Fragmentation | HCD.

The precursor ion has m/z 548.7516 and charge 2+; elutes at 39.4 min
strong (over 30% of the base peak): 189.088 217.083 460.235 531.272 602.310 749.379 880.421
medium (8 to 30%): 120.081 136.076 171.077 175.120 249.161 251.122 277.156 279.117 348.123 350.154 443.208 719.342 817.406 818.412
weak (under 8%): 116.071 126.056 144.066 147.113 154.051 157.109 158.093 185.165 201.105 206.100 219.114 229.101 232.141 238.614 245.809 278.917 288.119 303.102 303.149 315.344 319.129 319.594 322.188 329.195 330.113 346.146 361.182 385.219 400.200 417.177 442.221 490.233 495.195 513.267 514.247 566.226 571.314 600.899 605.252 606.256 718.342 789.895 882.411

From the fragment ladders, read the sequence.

The neutral mass of the precursor (m/z 548.7516, 2+) is 1095.489 Da.

From a start of water plus a proton (19.018), the y ions read from the C-terminal end:
y1 175.120: +156.102 = R
y2 232.141: +57.021 = G
y4 460.235: +228.094 = perhaps D + L/I, or E + V, or M + P, or N + N (order unknown)
y5 531.272: +71.037 = A
y6 602.310: +71.038 = A
y7 749.379: +147.069 = F
y8 880.421: +131.042 = M
Step from the last y ion to MH+: 216.07 = perhaps D + T, or E + S (order unknown)

b series, reading in from the N-terminus, initial value a proton (1.007):
b2 217.083: +216.076 = perhaps D + T, or E + S (order unknown)
b3 348.123: +131.040 = M
b4 495.195: +147.072 = F
b5 566.226: +71.031 = A

Result: {216.076}MFAA{228.094}GR, incomplete where a mass is shown.

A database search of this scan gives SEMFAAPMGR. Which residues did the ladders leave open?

216.076 Da is SE, whose residues add up to 216.075.
228.094 Da is PM, whose residues add up to 228.093.
Total: 1095.484 Da calculated, 1095.489 Da from the precursor.

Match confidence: 99%
Peak identities: immonium F (120.081), y1-H2O (157.109), y1-NH3 (158.093), y1 (175.120), a2 (189.088), int(PM-CO) (201.105), b2 (217.083), int(FA) (219.114), int(PM) (229.101), y2 (232.141), int(MF-CO) (251.122), int(MF) (279.117), b3-H2O (330.113), b3 (348.123), int(MFA) (350.154), y4-NH3 (443.208), y4 (460.235), b4 (495.195), y5-NH3 (514.247), y5 (531.272), b5 (566.226), y6 (602.310), y7 (749.379), y8 (880.421)